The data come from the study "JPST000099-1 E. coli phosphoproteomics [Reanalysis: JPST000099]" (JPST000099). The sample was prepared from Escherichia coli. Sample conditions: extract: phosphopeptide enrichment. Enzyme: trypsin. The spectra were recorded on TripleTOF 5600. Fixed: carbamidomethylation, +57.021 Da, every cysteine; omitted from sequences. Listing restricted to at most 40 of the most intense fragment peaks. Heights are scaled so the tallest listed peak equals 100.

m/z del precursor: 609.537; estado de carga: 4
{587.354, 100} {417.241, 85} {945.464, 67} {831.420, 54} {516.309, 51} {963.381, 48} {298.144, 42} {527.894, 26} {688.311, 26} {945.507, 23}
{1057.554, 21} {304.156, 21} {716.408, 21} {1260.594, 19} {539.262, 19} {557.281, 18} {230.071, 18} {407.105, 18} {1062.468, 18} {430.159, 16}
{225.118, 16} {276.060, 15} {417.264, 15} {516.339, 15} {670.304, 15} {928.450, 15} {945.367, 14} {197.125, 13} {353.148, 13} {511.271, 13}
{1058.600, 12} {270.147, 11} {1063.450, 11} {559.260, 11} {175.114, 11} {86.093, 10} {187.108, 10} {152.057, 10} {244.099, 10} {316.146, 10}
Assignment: ELAGWMCDVLDSINDEAVIER
Probability: 0.99
Runners-up: nothing close
PTMs: only the fixed ones | Calculated monoisotopic mass: 2434.1145 Da | Share of listed intensity explained: 63% | Cleavages seen: 11 of 20 | Protein match: Serine hydroxymethyltransferase (glyA, Q8XA55) | Protein's organism: Escherichia coli | Order not fixed by the main ion series: E1-W5, C7-D8, V9-L10, D11-I13, E20-R21
Marked peaks: {"304.156": "y2", "407.105": "int MCD", "417.241": "y3", "430.159": "int NDEA", "516.309": "y4", "539.262": "b5-H2O", "557.281": "b5", "587.354": "y5", "670.304": "b6-H2O", "688.311": "b6", "716.408": "y6", "831.420": "y7", "928.450": "y8-NH3", "945.367": "b8-H2O", "945.464": "y8", "963.381": "b8", "1260.594": "y11"}